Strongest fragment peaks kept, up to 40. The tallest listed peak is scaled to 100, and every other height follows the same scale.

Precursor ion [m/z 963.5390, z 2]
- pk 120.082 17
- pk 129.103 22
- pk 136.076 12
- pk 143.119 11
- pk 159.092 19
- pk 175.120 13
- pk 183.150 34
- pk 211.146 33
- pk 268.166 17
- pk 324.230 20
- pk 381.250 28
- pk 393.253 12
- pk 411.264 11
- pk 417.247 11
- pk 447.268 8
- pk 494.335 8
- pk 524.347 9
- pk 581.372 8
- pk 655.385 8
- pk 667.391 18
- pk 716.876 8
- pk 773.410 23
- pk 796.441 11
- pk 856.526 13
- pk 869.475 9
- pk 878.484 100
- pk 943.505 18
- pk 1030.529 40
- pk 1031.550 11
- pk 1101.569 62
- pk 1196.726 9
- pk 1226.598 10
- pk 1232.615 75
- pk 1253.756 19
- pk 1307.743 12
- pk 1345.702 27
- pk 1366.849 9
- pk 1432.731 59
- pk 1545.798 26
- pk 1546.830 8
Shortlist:
1. GIPILSLMASFEHLIER, probability 0.99
Chemical formula: C88H144N22O24S | Error: +9.9 ppm | Bond coverage: 13 of 16 | Protein's organism: Methanococcus maripaludis | Precursor neutral mass: 1925.063 Da | Order taken from the database: G1-I2, H13-L14, I15-E16
Peak annotations:
| m/z | ion |
|---|---|
| 878.484 | y15(2+) |
| 1232.615 | y10 |
| 1101.569 | y9 |
| 1432.731 | y12 |
| 1030.529 | y8 |
| 183.150 | int(IP-CO) |
| 211.146 | int(IP) |
| 381.250 | b4 |
| 1345.702 | y11 |
| 1545.798 | y13 |
| 773.410 | y13(2+) |
| 324.230 | int(IPI) |
| 943.505 | y7 |
| 667.391 | y5 |
| 268.166 | b3 |
| 120.082 | immonium F |
| 175.120 | y1 |
| 796.441 | y6 |
| 411.264 | int(PILS) |
| 417.247 | y3 |
| 143.119 | a2 |
| 524.347 | int(PILSL) |
| 869.475 | y15-H2O(2+) |
| 494.335 | b5 |
| 581.372 | b6 |
| 655.385 | int(PILSLM) |
| 716.876 | y12(2+) |

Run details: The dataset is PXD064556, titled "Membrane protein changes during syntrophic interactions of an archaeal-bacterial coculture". Species listed for the study: Nitratidesulfovibrio vulgaris str. Hildenborough and Methanococcus maripaludis S2. Sample conditions: material: whole cells; medium: CCMA medium, anaerobic, 37 °C; time: stationary phase. enzyme=trypsin. The peptide ions were fragmented by HCD; the mass spectrometer was Orbitrap Exploris 480.